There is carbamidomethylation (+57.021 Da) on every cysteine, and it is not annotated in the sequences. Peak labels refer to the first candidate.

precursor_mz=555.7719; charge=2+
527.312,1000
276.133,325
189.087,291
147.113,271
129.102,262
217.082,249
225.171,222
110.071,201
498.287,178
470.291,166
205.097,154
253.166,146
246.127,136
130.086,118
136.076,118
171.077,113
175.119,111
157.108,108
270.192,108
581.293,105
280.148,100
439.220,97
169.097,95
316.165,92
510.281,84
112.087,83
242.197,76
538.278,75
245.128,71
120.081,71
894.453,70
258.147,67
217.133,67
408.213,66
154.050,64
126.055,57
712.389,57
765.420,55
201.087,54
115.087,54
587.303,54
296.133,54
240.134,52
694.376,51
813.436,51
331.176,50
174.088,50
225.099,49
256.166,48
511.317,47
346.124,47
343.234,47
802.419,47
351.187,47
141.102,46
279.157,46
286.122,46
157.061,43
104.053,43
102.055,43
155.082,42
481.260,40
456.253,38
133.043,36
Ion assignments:
- 147.11: y1+ +K
- 439.22: y3+ +YE
- 581.29: y5+ +AA
- 694.38: y6+ +I
- 765.42: y7+ +A
- 894.45: y8+ +E
- 217.08: b2+ +SE
- 346.12: b3+ +E
- 129.10: y1-H2O+
- 130.09: y1-NH3+
- 258.15: y2-H2O+
- 189.09: a2+
- 256.17: internal AIA
- 102.06: imm(E)
- 136.08: imm(Y)
Best hit: SEEAIAAYEK - 99%
Monoisotopic mass: 1109.5241 Da
Precursor error: +4.7 ppm
Bonds covered: 6 of 9
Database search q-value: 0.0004
Protein: Peroxisomal targeting signal receptor (pex5, Q7SH09)
Protein positions: 516-525
Protein's organism: Neurospora crassa
Neutral mass: 1109.529 Da
Residues whose order the peaks leave open: S1-E2, Y8-E9

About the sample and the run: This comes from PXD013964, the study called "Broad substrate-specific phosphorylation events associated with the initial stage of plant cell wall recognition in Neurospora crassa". The sample under study is from Neurospora crassa. Sample details: strain: FGSC 2489; genotype: wild type; medium: Vogel's salts, pre-grown on 2% sucrose; treatment: glucomannodextrins; dose: 2 mM; time: 2 minute. The proteins were cleaved with trypsin. Mass spectrometer: Q Exactive.